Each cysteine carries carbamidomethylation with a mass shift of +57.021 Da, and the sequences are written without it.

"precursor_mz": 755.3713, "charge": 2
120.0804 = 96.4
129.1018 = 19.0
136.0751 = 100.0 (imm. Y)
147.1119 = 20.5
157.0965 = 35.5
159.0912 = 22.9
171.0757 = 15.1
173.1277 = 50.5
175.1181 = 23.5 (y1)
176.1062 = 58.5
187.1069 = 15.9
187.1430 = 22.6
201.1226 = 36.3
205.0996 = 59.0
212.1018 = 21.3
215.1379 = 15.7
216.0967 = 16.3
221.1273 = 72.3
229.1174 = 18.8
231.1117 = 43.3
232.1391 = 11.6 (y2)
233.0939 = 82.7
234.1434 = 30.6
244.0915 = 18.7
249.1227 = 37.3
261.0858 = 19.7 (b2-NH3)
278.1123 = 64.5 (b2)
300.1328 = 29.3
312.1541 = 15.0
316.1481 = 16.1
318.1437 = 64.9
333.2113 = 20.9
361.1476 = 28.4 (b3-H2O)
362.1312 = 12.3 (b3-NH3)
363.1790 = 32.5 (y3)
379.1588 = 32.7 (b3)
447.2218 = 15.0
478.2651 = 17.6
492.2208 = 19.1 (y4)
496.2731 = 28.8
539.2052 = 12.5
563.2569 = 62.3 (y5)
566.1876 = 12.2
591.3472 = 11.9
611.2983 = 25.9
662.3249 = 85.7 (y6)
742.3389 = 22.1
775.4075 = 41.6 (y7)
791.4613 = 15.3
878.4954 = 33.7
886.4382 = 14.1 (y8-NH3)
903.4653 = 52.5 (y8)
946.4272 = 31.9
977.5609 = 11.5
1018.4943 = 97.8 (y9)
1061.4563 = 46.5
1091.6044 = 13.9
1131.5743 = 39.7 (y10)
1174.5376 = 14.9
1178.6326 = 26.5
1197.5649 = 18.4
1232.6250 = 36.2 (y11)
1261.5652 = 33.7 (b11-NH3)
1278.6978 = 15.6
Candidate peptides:
1) YNTLDQIVAEMGR (99%)
Modifications: none
Precursor error: -0.8 ppm
Cleavages seen: 11 of 12
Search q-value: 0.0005
Protein match: Carboxypeptidase B-like (LOC116293336, A0A6P8HVA7)
Precursor neutral mass: 1508.728 Da
Stretches of unproven order: Y1-N2

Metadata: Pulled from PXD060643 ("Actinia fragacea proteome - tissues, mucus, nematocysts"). The analysed material came from Actinia fragacea. Sample conditions: extract: SDT buffer protein extract, trypsin digest. Enzyme used for proteolysis: trypsin. Tandem mass spectra were obtained on Q Exactive HF.